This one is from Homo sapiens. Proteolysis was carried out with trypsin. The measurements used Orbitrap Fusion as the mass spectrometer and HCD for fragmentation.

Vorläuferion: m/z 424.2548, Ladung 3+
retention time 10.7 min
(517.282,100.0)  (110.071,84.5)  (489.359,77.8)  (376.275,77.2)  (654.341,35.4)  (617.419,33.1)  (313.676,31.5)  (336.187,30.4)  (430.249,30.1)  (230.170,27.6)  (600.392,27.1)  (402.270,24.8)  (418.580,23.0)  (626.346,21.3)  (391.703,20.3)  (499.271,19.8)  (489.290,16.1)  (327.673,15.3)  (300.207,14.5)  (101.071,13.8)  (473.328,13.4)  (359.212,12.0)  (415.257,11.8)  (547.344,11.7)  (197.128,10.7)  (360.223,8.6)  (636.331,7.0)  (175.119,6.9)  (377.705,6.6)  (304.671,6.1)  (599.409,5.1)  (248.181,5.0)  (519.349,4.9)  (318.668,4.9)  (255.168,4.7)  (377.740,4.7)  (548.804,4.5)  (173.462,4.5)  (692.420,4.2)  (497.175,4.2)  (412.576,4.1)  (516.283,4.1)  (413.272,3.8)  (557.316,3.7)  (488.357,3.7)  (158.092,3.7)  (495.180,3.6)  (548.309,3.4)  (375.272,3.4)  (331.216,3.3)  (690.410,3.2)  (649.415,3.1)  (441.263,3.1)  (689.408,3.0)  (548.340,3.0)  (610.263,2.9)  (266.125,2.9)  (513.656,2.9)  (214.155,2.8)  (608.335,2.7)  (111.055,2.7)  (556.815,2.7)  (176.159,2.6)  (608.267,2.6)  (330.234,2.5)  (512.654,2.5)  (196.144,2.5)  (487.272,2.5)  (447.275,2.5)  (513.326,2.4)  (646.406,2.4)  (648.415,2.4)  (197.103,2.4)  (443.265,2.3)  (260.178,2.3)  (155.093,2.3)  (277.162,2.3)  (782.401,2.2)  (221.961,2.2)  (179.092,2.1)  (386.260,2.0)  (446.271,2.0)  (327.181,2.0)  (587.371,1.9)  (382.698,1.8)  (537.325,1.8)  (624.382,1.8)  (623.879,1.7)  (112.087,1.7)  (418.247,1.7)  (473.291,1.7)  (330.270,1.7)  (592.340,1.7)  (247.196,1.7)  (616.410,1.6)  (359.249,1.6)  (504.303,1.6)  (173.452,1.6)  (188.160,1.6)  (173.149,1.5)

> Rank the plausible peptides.
[+229.1629]-EASHQLK[+229.1629]
Certainty: almost certain, 99%
Also possible: none close

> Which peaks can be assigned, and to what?
101.071 immonium Q, 110.071 immonium H, 230.170 intact tag, 266.125 internal HQ, 318.668 b4-H2O 2+, 327.673 b4 2+, 331.216 a1, 359.212 b1, 359.249 y1-NH3, 376.275 y1, 377.740 y4 2+, 382.698 b5-H2O 2+, 391.703 b5 2+, 418.580 prec-NH3 3+, 430.249 b2, 489.290 a3, 489.359 y2, 499.271 b3-H2O, 517.282 b3, 599.409 y3-H2O, 600.392 y3-NH3, 617.419 y3, 626.346 a4, 636.331 b4-H2O, 654.341 b4, 782.401 b5

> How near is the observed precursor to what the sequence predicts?
The theoretical m/z is 424.2555, which gives an error of -1.7 ppm.

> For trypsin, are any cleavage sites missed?
No missed sites.

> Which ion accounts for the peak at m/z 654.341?
The ion at m/z 654.341 is b4, corresponding to the first 4 residues (EASH), charge 1+.